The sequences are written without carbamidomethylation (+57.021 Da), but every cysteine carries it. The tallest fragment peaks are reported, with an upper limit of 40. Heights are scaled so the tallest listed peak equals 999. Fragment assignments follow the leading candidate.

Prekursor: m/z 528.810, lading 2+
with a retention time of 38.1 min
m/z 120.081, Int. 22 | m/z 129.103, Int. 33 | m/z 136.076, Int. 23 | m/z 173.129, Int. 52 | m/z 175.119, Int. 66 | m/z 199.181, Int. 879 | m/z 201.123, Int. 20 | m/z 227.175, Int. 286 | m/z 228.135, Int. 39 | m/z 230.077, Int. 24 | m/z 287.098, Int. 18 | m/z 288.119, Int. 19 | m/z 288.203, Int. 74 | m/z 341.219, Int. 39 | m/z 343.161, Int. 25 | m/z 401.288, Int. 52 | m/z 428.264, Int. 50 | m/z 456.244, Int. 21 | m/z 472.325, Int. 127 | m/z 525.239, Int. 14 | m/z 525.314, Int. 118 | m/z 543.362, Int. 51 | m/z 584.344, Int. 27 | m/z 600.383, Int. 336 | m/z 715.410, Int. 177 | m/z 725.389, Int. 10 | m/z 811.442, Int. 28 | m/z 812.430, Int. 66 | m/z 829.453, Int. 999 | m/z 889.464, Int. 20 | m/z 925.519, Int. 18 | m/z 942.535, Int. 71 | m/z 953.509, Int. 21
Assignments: 829.45 = y8, 199.18 = a2, 600.38 = y6, 227.18 = b2, 715.41 = y7, 472.33 = y4, 288.20 = y2, 942.54 = y9, 175.12 = y1, 812.43 = y8-NH3, 401.29 = y3, 543.36 = y5, 341.22 = b3, 228.14 = internal IN, 811.44 = y8-H2O, 343.16 = internal IND, 230.08 = internal ND, 456.24 = b4, 925.52 = y9-NH3, 287.10 = internal NDG
Peptide candidates: {"IINDGAAILR via the M+1 peak": 0.90}
Formula: C46H82N14O14; Calculated monoisotopic mass: 1054.6135 Da; Matched intensity: 89%

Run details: Organism: Homo sapiens. Proteins were proteolysed with trypsin. The spectra were recorded with HCD fragmentation.